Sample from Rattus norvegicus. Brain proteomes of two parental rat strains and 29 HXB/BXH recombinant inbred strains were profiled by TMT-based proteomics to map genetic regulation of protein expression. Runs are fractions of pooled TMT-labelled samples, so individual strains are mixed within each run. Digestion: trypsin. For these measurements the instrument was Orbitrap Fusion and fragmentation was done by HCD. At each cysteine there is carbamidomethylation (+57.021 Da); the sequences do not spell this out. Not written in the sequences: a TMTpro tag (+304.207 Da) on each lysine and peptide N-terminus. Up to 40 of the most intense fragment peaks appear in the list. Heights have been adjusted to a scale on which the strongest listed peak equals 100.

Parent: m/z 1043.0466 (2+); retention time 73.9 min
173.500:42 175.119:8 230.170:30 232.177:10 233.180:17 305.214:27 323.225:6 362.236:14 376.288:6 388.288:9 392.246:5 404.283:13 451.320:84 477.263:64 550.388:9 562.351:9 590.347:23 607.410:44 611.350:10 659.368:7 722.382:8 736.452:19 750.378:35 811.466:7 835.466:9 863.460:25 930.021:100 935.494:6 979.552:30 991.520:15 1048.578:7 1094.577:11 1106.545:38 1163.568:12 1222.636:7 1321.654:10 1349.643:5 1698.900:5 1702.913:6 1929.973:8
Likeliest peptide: GDICIQDGWEGVK [99%]
Theoretical neutral mass: 2084.0858 Da
Precursor error: -3.4 ppm
Explained intensity: 62%
Bonds covered: 12 of 12
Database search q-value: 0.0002
From protein: small monomeric GTPase (Rab39a, D3ZZP2)
Protein's organism: Rattus norvegicus
Neutral mass: 2084.079 Da
Assigned peaks:
- intact tag, 305.214
- b1, 362.236
- y1, 451.320
- b2, 477.263
- y2, 550.388
- a3, 562.351
- b3, 590.347
- y3, 607.410
- a4, 722.382
- y4, 736.452
- b4, 750.378
- a5, 835.466
- b5, 863.460
- y6, 979.552
- b6, 991.520
- y7, 1094.577
- b7, 1106.545
- b8, 1163.568
- y8, 1222.636
- a9, 1321.654
- b9, 1349.643